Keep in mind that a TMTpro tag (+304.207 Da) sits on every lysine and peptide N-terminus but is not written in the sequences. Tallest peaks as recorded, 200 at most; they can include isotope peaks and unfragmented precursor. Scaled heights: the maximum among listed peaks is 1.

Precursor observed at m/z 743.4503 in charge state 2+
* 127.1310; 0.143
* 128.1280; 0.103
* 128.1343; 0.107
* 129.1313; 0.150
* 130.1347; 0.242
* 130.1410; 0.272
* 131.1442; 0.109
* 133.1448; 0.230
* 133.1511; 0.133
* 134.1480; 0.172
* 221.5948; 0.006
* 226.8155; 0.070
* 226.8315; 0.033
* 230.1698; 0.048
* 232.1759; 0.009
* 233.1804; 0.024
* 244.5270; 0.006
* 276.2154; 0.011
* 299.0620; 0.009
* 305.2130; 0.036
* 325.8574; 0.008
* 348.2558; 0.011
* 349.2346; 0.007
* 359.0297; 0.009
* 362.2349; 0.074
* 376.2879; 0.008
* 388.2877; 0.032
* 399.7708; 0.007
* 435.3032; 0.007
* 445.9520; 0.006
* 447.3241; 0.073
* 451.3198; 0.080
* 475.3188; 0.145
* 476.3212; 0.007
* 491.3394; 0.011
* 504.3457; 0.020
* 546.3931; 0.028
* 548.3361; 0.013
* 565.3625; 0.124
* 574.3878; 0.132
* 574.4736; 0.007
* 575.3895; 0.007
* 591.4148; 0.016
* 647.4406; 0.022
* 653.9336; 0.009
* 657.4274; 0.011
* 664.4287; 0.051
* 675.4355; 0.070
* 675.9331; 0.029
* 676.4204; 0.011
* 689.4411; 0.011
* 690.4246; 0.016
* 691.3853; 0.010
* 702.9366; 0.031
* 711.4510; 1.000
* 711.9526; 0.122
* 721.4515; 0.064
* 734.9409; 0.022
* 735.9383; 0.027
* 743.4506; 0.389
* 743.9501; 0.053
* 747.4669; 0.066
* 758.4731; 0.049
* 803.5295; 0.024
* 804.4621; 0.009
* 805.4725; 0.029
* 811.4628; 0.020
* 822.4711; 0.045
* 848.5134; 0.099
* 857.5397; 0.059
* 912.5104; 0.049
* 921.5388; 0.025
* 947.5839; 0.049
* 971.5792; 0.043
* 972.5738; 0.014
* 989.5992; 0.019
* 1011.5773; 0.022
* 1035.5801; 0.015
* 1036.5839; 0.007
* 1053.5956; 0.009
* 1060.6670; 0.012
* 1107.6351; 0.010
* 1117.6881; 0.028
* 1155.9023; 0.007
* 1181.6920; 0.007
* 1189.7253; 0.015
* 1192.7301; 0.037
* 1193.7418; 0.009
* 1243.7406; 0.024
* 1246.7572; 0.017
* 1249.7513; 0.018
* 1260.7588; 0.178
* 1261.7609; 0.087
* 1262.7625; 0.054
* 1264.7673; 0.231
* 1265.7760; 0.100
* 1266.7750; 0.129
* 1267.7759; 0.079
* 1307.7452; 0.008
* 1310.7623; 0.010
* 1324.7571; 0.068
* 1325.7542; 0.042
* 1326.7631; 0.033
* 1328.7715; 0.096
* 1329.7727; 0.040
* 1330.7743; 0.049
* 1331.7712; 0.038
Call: GLVTM[+15.9949]VNK
Est. probability: 99%
Modifications: oxidation on M5
Molecular formula: C53[13C]14H118N12[15N]4O18S
Precursor mass error: -1.4 ppm
Intensity explained: 69%
Cleavages seen: 7 of 7
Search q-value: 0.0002
Species: Bdellovibrio bacteriovorus
Identified fragments: 711.4510 -> prec-CH4SO^2+ | 743.4506 -> prec^2+ | 130.1410 -> reporter | 130.1347 -> reporter | 133.1448 -> reporter | 134.1480 -> reporter | 129.1313 -> reporter | 475.3188 -> b2 | 127.1310 -> reporter | 133.1511 -> reporter | 574.3878 -> b3 | 565.3625 -> y2 | 711.9526 -> prec-CH4SO^2+ M+1 | 131.1442 -> reporter | 128.1343 -> reporter | 128.1280 -> reporter | 848.5134 -> y5-CH4SO | 451.3198 -> y1 | 362.2349 -> b1 | 447.3241 -> a2 | 675.4355 -> b4 | 747.4669 -> y4-CH4SO | 857.5397 -> b6-CH4SO | 743.9501 -> prec^2+ M+1 | 664.4287 -> y3 | 947.5839 -> y6-CH4SO | 758.4731 -> b5-CH4SO | 912.5104 -> y5 | 822.4711 -> b5 | 971.5792 -> b7-CH4SO | 305.2130 -> tag ion | 546.3931 -> a3 | 921.5388 -> b6 | 1011.5773 -> y6 | 647.4406 -> a4 | 734.9409 -> prec-NH3^2+ | 811.4628 -> y4 | 1035.5801 -> b7 | 548.3361 -> y2-NH3 | 1060.6670 -> y7-CH4SO | 657.4274 -> b4-H2O | 1107.6351 -> y7-NH3 | 804.4621 -> b5-H2O | 1036.5839 -> b7 M+1 | 476.3212 -> b2 M+1 | 575.3895 -> b3 M+1

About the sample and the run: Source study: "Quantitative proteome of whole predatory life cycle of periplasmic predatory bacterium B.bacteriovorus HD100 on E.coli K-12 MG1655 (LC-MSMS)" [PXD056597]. Origin (species): Bdellovibrio bacteriovorus HD100. Sample details: strain: HD100 and K-12 MG1655; material: cell pellet; genotype: wild type; medium: Ca/HEPES buffer. The enzyme used for digestion was trypsin. Instrument = Orbitrap Fusion Lumos.